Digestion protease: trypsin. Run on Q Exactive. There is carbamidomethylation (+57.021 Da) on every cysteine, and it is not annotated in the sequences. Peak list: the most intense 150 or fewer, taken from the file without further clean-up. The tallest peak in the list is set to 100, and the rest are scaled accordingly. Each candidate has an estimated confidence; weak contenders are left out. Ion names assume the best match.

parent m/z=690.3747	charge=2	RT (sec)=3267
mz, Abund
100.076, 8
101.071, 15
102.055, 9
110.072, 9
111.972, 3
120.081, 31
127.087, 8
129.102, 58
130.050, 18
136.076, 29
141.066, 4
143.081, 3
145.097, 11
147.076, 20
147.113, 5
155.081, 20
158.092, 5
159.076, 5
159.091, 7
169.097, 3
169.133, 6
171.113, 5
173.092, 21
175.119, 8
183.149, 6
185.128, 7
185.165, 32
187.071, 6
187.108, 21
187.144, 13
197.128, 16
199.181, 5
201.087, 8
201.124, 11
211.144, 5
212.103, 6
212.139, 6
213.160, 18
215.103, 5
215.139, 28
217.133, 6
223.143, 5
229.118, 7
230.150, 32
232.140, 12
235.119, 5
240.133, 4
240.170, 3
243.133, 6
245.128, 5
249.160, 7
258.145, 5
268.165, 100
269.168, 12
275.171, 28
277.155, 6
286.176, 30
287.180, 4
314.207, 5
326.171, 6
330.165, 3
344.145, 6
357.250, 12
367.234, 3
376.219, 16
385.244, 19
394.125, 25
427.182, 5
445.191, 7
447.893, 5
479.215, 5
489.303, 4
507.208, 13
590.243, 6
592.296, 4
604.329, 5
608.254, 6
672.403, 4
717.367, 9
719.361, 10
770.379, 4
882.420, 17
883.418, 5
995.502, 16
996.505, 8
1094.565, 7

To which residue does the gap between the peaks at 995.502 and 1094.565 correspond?
Gap 99.063: valine (V), residue mass 99.068.

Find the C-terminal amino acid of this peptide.
Q, glutamine.

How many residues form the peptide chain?
12 residues long.

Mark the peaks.
147.08  y1 +Q
275.17  y2 +K
376.22  y3 +T
489.30  y4 +L
604.33  y5 +D
719.36  y6 +D
882.42  y7 +Y
995.50  y8 +I
1094.57  y9 +V
173.09  b2 +AT
286.18  b3 +L
385.24  b4 +V
130.05  y1-17
258.15  y2-17
155.08  b2-18
268.17  b3-18
367.23  b4-18
145.10  a2
357.25  a4
314.21  internal-TLV
330.17  internal-DLT
344.15  internal-DDL
394.13  internal-YDD
445.19  internal-DDLT
507.21  internal-IYDD
101.07  imm(Q)
136.08  imm(Y)
269.17  b3-18 isotope
287.18  b3 isotope
883.42  y7 isotope
996.51  y8 isotope

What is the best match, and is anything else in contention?
1. ATLVIYDDLTKQ, 0.99